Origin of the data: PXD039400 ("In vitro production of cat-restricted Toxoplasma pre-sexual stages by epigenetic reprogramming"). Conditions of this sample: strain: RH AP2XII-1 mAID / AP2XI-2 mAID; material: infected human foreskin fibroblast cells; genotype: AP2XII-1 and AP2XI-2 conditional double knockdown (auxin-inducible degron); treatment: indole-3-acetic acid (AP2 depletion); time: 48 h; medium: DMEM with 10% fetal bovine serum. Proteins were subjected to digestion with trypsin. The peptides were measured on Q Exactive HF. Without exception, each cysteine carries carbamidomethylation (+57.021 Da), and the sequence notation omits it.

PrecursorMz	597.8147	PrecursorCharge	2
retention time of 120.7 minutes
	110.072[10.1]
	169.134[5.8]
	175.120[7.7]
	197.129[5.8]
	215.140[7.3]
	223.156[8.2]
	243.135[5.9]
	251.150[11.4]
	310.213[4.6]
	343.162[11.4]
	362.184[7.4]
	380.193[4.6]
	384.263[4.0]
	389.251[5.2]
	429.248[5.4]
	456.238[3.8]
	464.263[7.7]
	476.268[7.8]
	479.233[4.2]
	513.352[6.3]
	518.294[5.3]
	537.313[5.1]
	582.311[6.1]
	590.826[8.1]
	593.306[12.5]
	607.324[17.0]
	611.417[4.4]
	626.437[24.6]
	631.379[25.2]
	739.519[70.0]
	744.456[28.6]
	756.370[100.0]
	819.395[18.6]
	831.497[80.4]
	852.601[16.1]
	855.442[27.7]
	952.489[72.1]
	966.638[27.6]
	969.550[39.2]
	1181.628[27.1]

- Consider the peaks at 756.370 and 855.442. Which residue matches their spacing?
  They sit 99.072 apart, and that matches valine (V) (residue mass 99.068).

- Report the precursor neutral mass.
  M = (m/z − 1.00728) × 2 = 1193.615 Da.

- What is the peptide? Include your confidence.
  LEPVYEAFAR (prob. 99%)

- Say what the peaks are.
  y1 at 175.120; a2 at 215.140; b2 at 243.135; y4 at 464.263; y5 at 593.306; y6 at 756.370; y7 at 855.442; y8 at 952.489
Probably mixed in: HLEINPDHSIIETLR, charge 3, m/z 596.32; its peaks: b2 at 251.150; b3 at 380.193; y3 at 389.251; y4 at 518.294; b5 at 607.324; y5 at 631.379; y7 at 831.497